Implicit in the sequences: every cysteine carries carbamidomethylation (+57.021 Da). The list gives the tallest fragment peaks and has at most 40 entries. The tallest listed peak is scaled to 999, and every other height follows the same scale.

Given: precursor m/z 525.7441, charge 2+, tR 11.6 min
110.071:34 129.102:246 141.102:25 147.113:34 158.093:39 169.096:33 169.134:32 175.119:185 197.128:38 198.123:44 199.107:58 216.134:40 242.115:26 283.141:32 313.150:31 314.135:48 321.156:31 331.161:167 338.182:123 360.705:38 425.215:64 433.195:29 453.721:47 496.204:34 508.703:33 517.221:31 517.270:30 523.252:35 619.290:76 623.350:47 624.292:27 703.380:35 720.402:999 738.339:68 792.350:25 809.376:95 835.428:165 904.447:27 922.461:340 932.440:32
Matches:
1. SGPANTFNDK - 0.90
Mods: none
Chemical formula: C44H67N13O17
Error: -3.9 ppm
Intensity explained: 18%
Bonds covered: 6 of 9
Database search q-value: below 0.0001
Protein match: Leucine--tRNA ligase, cytoplasmic (LARS1, A0A3S5ZPT9)
Taxon: Bos taurus
Neutral mass: 1049.474 Da
Order taken from the database: S1-G2, F7-D9
Fragment annotation: y1 at 147.113; y4 at 523.252; y5 at 624.292; y6 at 738.339; y7 at 809.376; y8++ at 453.721; b3 at 242.115; b4 at 313.150; y1-H2O at 129.102; y7-NH3 at 792.350
Likely interfering peptide: KSDPVVSYR, 2+, precursor 525.78. Ions: y1 at 175.119; b2 at 216.134; b3 at 331.161; y2 at 338.182; y3 at 425.215; y5 at 623.350; y6 at 720.402; y7 at 835.428; y8 at 922.461

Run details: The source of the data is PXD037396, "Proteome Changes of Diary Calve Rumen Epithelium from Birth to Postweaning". Sample from Bos taurus. The study follows how the rumen epithelium of dairy calves changes in protein make-up from birth to after weaning. Male Holstein calves were sampled at day 0, 30, 60 and 90 of age, five per age. Their rumen epithelium was profiled by label-free shotgun proteomics. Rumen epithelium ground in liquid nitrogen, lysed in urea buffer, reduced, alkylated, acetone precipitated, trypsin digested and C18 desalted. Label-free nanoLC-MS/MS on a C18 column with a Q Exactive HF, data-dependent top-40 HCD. Digestion protease: trypsin. Fragment spectra were generated by HCD and measured on Q Exactive HF.